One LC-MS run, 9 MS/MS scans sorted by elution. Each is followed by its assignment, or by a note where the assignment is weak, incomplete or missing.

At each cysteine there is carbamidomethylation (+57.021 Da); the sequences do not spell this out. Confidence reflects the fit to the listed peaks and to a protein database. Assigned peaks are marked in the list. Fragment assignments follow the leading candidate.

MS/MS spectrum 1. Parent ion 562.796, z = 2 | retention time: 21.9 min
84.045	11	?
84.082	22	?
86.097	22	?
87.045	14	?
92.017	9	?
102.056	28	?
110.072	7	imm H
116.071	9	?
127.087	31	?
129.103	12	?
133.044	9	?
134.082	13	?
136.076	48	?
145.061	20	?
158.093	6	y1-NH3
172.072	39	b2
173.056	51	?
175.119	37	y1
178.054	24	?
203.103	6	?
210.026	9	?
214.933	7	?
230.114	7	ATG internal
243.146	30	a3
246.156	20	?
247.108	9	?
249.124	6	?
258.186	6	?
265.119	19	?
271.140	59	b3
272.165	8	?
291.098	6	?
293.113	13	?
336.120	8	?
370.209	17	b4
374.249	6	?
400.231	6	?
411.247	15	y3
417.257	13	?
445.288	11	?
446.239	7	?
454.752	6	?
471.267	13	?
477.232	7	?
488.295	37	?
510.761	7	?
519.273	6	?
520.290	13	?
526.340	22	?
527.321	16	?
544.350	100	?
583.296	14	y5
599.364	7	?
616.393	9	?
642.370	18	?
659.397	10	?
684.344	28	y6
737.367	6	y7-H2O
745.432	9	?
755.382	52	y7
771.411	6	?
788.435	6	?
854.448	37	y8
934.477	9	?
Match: (+43.01)-GAVVATGDVHR - 0.85
Theoretical neutral mass: 1123.5734 Da | Matched intensity: 31% | Backbone bonds with an ion: 7 of 10 | Protein match: 2,3-Bisphosphoglycerate-independent phosphoglycerate mutase (apgM, A0A0S4KPQ3) | Stretches of unproven order: G1-A2, G7-D8, V9-H10

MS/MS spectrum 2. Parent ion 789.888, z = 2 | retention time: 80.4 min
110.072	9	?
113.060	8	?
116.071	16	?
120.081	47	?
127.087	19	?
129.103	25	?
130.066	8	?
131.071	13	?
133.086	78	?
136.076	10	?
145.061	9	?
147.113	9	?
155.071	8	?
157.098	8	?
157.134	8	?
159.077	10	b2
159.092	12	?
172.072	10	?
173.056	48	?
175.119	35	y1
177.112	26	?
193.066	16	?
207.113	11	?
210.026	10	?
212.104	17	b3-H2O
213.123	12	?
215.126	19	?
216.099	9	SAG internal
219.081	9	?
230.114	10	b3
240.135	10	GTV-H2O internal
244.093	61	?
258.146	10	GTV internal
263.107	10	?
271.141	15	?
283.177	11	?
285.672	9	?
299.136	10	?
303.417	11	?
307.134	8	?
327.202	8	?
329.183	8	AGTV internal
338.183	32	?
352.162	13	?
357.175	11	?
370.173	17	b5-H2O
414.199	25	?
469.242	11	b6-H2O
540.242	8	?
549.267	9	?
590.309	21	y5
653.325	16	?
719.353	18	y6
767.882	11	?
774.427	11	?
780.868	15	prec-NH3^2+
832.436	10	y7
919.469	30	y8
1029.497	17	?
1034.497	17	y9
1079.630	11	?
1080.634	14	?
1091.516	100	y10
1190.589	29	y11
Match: ASAGTVGDSLEACLAR picked at isotope +1 - 0.99
Theoretical neutral mass: 1576.7515 Da | Matched intensity: 33% | Backbone bonds with an ion: 10 of 15 | Protein match: Lipoprotein (NITINOP_0559, A0A0S4KP45) | Stretches of unproven order: A1-S2, G4-T5, A12-A15

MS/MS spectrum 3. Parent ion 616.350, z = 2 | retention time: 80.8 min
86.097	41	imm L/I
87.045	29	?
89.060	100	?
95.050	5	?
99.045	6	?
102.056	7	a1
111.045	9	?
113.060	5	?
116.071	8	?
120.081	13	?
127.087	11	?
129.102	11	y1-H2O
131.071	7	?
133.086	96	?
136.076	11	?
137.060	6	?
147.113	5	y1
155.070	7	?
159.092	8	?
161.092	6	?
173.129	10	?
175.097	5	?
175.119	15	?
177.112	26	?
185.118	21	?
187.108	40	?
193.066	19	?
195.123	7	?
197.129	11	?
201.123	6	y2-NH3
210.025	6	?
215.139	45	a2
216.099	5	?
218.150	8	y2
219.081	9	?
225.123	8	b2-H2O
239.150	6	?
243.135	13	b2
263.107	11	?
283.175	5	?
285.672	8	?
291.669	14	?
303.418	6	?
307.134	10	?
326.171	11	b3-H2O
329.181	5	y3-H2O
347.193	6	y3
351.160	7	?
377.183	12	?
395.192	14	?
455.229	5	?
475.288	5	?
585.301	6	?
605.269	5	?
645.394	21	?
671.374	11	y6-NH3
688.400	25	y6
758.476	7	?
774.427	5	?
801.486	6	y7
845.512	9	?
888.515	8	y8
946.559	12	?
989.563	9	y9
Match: ELTSLGLK(+43.01)EAK - 0.80

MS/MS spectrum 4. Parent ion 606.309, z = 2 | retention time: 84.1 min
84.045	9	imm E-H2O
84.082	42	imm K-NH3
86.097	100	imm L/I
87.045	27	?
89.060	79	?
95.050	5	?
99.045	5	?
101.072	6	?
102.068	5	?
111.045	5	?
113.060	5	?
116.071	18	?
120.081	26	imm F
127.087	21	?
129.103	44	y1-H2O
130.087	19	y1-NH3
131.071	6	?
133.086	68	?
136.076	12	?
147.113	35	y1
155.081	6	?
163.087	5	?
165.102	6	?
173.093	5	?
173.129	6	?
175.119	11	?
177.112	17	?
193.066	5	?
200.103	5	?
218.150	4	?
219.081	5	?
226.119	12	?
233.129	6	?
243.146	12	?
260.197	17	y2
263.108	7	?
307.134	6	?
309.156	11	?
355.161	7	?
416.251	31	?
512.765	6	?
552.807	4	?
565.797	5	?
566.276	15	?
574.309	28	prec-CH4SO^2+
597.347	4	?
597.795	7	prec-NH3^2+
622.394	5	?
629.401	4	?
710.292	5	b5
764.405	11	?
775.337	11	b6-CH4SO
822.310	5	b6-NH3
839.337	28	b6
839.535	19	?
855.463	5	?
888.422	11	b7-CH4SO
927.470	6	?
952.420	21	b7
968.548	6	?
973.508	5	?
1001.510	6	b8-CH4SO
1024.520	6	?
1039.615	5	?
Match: (+43.01)-M(+15.99)FRTDEIIK - 0.70

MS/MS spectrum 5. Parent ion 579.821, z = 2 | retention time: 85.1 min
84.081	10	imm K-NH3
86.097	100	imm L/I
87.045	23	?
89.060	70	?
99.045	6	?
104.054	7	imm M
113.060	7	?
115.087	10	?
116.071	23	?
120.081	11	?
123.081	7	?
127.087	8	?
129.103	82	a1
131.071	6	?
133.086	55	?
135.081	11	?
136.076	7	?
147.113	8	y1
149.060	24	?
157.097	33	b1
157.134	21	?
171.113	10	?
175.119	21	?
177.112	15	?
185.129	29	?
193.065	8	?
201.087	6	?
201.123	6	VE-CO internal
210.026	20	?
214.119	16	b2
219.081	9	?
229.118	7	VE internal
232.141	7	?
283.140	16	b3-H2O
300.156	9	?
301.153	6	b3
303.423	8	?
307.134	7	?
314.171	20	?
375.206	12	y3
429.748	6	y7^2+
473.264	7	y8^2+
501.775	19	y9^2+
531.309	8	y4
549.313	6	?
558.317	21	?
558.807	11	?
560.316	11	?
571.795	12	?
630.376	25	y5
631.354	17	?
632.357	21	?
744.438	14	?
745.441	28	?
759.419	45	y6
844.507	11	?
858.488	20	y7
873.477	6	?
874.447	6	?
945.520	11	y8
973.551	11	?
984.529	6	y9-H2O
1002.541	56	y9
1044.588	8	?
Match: (+43.01)-IGSVEVRPMK - 0.85
Theoretical neutral mass: 1157.6227 Da | Matched intensity: 44% | Backbone bonds with an ion: 8 of 9 | Protein match: YCII-related domain-containing protein (NITINOP_1533, A0A0S4KPZ8) | Stretches of unproven order: P8-M9

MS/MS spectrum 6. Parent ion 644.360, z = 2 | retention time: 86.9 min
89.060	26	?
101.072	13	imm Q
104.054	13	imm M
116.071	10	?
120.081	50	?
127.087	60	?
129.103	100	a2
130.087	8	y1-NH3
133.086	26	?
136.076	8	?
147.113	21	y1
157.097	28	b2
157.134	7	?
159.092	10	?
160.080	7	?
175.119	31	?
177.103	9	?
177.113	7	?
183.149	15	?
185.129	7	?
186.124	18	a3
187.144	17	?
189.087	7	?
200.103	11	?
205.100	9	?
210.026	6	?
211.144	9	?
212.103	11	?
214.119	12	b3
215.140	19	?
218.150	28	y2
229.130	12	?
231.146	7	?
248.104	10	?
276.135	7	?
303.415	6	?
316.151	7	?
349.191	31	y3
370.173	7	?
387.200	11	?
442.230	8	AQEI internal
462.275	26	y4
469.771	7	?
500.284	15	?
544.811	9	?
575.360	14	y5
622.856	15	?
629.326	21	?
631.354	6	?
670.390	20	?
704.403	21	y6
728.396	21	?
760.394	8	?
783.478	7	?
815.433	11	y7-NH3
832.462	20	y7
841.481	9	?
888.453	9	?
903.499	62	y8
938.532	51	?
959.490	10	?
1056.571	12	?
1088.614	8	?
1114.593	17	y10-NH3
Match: GVGK(+43.01)AQEILMAK - 0.65; or (+43.01)-GVGKAQEILMAK - 0.20
The site of the modification is ambiguous.
Protein match: Soluble hydrogenase, small subunit (NITINOP_2642, A0A0S4KWQ8)

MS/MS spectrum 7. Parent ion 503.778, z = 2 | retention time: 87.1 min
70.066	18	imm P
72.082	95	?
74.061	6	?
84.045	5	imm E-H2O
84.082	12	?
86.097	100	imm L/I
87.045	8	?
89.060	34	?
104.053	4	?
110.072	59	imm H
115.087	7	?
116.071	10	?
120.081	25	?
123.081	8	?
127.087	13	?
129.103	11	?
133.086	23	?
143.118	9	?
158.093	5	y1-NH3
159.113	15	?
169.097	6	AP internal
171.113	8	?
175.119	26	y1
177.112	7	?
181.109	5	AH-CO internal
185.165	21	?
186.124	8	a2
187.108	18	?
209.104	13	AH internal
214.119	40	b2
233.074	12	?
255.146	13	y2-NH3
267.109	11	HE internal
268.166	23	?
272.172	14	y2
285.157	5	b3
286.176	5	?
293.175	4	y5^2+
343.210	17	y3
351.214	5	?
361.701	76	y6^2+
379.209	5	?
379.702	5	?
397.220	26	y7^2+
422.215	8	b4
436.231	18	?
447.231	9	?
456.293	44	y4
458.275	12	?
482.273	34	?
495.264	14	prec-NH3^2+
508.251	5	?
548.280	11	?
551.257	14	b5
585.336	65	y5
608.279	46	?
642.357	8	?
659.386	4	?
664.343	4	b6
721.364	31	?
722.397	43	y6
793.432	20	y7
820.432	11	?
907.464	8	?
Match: (+43.01)-GLAHELAPR - 0.85
Theoretical neutral mass: 1005.5356 Da | Matched intensity: 53% | Backbone bonds with an ion: 7 of 8 | Protein match: Uncharacterized oxidoreductase MexAM1_META1p0182 (NITINOP_0161, A0A0S4KL23) | Stretches of unproven order: G1-L2

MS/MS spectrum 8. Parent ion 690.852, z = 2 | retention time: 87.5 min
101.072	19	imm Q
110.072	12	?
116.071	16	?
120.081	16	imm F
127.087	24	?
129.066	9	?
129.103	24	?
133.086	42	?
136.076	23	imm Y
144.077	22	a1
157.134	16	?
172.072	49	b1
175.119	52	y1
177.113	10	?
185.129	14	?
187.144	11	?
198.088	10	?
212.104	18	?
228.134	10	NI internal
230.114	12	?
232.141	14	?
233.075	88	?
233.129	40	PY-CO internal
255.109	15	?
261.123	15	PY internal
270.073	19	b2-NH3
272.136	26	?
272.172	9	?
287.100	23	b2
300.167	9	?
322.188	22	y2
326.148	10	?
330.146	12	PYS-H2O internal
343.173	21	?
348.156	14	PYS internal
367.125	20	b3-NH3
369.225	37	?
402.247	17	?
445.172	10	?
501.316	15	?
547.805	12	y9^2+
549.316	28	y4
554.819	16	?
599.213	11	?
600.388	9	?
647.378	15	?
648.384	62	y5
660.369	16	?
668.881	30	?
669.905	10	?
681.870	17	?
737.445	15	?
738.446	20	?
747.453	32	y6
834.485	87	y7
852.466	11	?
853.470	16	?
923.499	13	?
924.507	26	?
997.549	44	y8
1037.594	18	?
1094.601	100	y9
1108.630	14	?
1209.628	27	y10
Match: (+43.01)-QDPYSVVNIFR - 0.75

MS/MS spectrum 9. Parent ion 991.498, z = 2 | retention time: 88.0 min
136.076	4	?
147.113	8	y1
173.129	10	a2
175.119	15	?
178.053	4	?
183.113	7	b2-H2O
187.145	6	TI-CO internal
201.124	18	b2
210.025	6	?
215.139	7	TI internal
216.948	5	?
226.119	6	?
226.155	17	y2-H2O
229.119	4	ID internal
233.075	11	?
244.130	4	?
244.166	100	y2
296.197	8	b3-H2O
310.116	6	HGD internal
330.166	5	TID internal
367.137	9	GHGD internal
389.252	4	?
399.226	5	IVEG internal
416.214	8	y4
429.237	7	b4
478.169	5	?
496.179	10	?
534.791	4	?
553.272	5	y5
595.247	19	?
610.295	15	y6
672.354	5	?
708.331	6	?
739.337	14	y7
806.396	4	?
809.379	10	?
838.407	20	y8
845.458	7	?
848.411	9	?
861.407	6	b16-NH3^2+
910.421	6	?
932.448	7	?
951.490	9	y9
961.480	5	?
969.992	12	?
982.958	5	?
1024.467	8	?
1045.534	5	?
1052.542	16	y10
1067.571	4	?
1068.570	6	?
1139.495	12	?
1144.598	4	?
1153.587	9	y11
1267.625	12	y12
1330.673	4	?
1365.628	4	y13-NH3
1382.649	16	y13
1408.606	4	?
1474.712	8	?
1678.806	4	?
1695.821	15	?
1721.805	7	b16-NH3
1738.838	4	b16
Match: VTIDK(+43.01)DNTTIVEGHGDPK - 0.90
Theoretical neutral mass: 1980.9752 Da | Matched intensity: 59% | Backbone bonds with an ion: 14 of 17 | Protein match: Chaperonin GroEL (groEL, A0A0S4KTZ1) | Stretches of unproven order: V1-T2, I3-D4, G15-D16

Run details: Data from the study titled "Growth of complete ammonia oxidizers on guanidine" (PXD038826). Source organism: Candidatus Nitrospira inopinata. Digestion: trypsin. Run on Q Exactive HF, fragmented with HCD.